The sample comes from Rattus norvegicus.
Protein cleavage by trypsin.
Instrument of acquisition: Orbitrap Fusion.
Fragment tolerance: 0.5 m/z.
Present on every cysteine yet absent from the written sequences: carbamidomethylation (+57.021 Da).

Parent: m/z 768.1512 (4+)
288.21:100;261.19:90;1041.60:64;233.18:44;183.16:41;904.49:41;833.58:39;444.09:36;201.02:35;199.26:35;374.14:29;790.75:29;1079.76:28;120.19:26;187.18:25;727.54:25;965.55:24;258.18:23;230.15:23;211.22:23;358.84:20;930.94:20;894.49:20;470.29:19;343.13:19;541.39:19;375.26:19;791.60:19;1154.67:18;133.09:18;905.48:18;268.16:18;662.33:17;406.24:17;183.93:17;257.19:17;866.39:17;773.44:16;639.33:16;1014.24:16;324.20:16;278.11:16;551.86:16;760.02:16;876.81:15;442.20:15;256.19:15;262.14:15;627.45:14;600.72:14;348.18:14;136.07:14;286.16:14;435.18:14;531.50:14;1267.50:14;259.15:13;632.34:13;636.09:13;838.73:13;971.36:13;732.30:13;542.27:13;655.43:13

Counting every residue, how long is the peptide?
Number of residues: 27.

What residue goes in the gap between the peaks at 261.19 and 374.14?
Observed 112.95, residue mass 113.08, matched to leucine or isoleucine (L/I).

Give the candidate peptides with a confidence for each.
#1 LFLAPLPCTEFSLGQQLLHATAEEDLR (firm)

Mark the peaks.
m/z 288.21: y2
m/z 261.19: b2
m/z 1041.60: y9
m/z 233.18: a2
m/z 904.49: y8
m/z 833.58: y7
m/z 374.14: b3
m/z 1079.76: y19(2+)
m/z 120.19: imm. F
m/z 894.49: b8-H2O
m/z 1154.67: y10
m/z 905.48: y8+i
m/z 627.45: a6
m/z 732.30: y6
m/z 655.43: b6

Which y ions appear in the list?
y2, y6, y7, y8, y9, y10 and y19.

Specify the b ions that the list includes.
b2, b3 and b6.

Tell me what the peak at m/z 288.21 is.
Ion: y2. m/z: 288.21. Corresponds to the last 2 residues (LR), charge 1+.

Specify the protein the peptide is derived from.
ArfGAP with GTPase domain, ankyrin repeat and PH domain 1 (Agap1, A0A8I6AWZ3), residues 1213 to 1239 (other genes whose proteins hold it: 1).